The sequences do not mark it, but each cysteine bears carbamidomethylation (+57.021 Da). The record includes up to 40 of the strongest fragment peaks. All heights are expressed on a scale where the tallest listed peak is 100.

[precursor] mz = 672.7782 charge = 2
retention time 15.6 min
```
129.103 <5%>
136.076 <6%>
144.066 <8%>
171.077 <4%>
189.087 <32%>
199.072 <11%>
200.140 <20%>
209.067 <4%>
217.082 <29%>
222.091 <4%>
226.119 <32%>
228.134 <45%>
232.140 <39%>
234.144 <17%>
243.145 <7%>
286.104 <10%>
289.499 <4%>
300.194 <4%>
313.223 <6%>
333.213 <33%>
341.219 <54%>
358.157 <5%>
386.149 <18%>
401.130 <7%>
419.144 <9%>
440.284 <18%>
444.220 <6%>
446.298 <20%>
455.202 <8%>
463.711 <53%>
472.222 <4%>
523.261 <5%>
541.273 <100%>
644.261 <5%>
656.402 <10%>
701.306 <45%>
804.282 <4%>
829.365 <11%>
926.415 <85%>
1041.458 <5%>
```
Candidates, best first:
1) DTSDPQCPPDGR - very strong
Formula: C52H81N17O23S; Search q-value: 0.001; Organism: Homo sapiens; Measured neutral mass: 1343.542 Da
Fragment annotation: {"541.273": "y5", "926.415": "y8", "463.711": "y8^2", "701.306": "y6", "232.140": "y2", "226.119": "int. PQ", "189.087": "a2", "217.082": "b2", "386.149": "int. PQC", "829.365": "y7", "199.072": "b2-H2O", "286.104": "b3-H2O", "419.144": "b4", "455.202": "y8-NH3^2", "401.130": "b4-H2O", "444.220": "y4", "523.261": "y5-H2O", "804.282": "b7"}

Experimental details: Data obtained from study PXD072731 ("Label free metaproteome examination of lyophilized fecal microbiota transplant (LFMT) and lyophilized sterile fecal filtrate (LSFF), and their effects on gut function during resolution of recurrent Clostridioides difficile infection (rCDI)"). The sample was obtained from Homo sapiens. For digestion, trypsin was used. Tandem mass spectra were obtained on Orbitrap Exploris 480 by means of HCD fragmentation.